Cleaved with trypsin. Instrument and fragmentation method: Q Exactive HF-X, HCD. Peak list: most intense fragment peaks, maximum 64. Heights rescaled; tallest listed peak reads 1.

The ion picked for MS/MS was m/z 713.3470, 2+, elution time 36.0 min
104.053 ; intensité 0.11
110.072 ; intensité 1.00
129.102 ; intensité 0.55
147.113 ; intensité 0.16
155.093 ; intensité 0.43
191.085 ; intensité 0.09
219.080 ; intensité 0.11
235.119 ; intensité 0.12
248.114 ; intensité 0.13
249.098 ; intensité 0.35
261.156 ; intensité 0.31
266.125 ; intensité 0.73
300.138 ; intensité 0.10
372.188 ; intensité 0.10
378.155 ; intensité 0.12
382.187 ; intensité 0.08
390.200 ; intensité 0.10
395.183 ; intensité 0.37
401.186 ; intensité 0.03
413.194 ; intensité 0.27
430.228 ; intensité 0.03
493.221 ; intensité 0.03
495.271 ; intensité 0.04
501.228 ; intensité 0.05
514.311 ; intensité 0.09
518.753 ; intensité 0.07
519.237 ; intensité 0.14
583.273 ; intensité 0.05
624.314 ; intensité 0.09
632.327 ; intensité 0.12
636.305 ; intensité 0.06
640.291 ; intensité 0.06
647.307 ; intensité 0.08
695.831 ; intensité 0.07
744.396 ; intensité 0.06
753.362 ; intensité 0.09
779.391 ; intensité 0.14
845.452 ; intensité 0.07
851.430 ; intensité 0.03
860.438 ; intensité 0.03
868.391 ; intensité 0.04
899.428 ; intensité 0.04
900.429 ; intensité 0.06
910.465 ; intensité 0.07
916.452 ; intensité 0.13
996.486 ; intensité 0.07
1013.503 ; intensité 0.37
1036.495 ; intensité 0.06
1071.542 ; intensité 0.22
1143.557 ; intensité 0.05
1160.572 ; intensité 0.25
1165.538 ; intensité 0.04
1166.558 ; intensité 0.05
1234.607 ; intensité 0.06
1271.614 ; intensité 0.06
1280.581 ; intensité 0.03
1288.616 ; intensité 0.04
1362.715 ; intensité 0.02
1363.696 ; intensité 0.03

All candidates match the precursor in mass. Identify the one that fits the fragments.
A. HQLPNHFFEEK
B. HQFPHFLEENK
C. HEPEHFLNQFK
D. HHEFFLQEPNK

B
Matching the b and y ions to the spectrum gives 5 for A, 18 for B, 3 for C and 6 for D.

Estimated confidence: 99%
Fragment annotation:
110.07	immonium H
129.10	y1-H2O+
147.11	y1+
235.12	internal-PH
248.11	b2-H2O+
249.10	b2-NH3+
261.16	y2+
266.13	b2+
372.19	y3-H2O+
382.19	internal-FPH
390.20	y3+
395.18	b3-H2O+
413.19	b3+
493.22	b4-NH3+
495.27	internal-PHFL
501.23	y4-H2O+
518.75	b8++
519.24	y4+
583.27	b9++
624.31	internal-PHFLE
632.33	y5+
636.31	y10-NH3++
640.29	b10++
647.31	b5+
779.39	y6+
899.43	y7-NH3+
916.45	y7+
996.49	y8-NH3+
1013.50	y8+
1036.50	b8+
1143.56	y9-NH3+
1160.57	y9+
1165.54	b9+
1271.61	y10-NH3+
1288.62	y10+
Likely co-fragmented peptide: MSVTEGGIKYPETTEGGRPK (3+, m/z 713.02): b2+ 219.08, y5+ 514.31, y7+ 744.40, y8+ 845.45, y10+ 1071.54, y11+ 1234.61